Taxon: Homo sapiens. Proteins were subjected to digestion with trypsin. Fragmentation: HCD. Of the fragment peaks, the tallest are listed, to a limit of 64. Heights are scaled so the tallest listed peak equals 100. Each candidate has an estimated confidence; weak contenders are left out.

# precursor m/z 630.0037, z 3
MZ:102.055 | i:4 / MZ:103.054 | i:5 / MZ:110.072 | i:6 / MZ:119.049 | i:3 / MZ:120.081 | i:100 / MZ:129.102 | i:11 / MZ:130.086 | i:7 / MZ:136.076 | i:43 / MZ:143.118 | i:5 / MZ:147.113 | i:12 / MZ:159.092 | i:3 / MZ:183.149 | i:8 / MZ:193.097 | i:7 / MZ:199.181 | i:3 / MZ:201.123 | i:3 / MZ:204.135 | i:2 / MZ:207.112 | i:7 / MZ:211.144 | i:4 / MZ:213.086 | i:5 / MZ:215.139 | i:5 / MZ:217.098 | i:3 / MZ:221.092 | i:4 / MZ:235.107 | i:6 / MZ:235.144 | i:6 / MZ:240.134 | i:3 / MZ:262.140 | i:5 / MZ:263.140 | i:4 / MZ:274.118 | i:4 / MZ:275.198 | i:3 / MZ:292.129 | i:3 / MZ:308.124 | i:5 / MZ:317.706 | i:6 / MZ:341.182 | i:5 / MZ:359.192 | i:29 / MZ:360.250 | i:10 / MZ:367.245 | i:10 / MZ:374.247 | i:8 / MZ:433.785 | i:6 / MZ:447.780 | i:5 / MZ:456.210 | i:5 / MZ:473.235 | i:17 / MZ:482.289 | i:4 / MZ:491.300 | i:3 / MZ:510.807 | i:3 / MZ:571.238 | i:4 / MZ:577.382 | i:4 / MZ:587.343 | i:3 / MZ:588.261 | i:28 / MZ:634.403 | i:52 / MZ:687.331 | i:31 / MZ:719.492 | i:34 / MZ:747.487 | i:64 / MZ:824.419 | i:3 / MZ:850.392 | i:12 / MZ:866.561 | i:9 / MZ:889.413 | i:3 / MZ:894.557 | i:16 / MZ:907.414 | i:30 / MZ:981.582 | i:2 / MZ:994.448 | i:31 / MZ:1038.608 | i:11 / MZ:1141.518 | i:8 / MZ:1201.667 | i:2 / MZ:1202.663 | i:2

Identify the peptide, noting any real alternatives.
{"PIRPIGIFSGYVDNPDK": "confident, 99%"}

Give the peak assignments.
147.113 [y1] | 262.140 [y2] | 359.192 [y3] | 473.235 [y4] | 588.261 [y5] | 687.331 [y6] | 850.392 [y7] | 907.414 [y8] | 994.448 [y9] | 1141.518 [y10] | 211.144 [b2] | 367.245 [b3] | 577.382 [b5] | 634.403 [b6] | 317.706 [b6^2] | 747.487 [b7] | 374.247 [b7^2] | 894.557 [b8] | 447.780 [b8^2] | 981.582 [b9] | 491.300 [b9^2] | 1038.608 [b10] | 1201.667 [b11] | 129.102 [y1-18] | 130.086 [y1-17] | 341.182 [y3-18] | 456.210 [y4-17] | 571.238 [y5-17] | 889.413 [y8-18] | 482.289 [b9-18^2] | 510.807 [b10-18^2] | 183.149 [a2] | 719.492 [a7] | 866.561 [a8] | 193.097 [internal GY-28] | 207.112 [internal FS-28] | 213.086 [internal PD] | 217.098 [internal FS-18] | 221.092 [internal GY] | 235.107 [internal FS] | 235.144 [internal YV-28] | 263.140 [internal YV] | 274.118 [internal FSG-18] | 292.129 [internal FSG] | 308.124 [internal SGY] | 120.081 [immonium F] | 136.076 [immonium Y] | 1202.663 [b11 13C]

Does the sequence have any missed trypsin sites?
Missed cleavages: none.